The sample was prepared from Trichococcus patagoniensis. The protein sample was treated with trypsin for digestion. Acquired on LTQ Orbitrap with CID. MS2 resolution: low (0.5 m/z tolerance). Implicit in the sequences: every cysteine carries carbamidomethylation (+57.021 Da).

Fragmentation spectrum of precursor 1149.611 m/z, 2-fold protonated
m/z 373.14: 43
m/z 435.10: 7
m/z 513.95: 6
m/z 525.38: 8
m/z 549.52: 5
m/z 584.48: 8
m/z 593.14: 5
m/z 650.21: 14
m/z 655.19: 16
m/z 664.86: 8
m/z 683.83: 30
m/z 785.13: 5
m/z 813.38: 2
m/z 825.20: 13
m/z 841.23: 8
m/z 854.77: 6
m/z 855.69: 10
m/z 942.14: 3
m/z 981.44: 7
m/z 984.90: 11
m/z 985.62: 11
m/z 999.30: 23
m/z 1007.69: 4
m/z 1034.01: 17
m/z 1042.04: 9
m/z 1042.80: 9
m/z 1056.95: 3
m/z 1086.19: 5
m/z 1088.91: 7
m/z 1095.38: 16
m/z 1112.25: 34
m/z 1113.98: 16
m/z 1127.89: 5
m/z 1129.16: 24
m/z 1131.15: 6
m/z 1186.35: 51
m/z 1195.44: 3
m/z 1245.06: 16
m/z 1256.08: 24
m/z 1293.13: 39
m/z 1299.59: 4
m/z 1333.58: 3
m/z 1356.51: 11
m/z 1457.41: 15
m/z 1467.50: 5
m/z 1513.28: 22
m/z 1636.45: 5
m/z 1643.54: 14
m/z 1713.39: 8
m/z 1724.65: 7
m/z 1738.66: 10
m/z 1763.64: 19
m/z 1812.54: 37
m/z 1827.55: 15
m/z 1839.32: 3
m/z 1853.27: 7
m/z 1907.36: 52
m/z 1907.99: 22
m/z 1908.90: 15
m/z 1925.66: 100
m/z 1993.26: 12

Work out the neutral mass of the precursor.
Neutral mass = 2 × (m/z − 1.00728) = 2297.207 Da.

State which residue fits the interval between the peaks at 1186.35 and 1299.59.
Subtraction gives 113.24, which matches the residue mass of leucine or isoleucine (L/I) (113.08).

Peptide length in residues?
It contains 23 residues.

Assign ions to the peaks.
b20 = 1925.66, y12 = 1186.35, y3 = 373.14, b19 = 1812.54, b11 = 1112.25, y11 = 1129.16, b10 = 999.30, b16 = 1513.28, b7 = 655.19, b11-NH3 = 1095.38, y15 = 1457.41, y18 = 1827.55, y16 = 1643.54, y13²⁺ = 650.21, y14 = 1356.51, y17-H2O = 1738.66, b18 = 1713.39, b8 = 841.23, y12-H2O²⁺ = 584.48, a6 = 513.95, y7 = 785.13, y13 = 1299.59, y21²⁺ = 1056.95, b9 = 942.14

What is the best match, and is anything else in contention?
NAGDIALWTGIGSGAESIVIPEK - very high

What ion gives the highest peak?
The ion at m/z 1925.66 is b20, corresponding to the first 20 residues (NAGDIALWTGIGSGAESIVI), charge 1+.

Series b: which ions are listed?
b7, b8, b9, b10, b11, b16, b18, b19 and b20.

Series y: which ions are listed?
y3, y7, y11, y12, y13, y14, y15, y16, y18 and y21.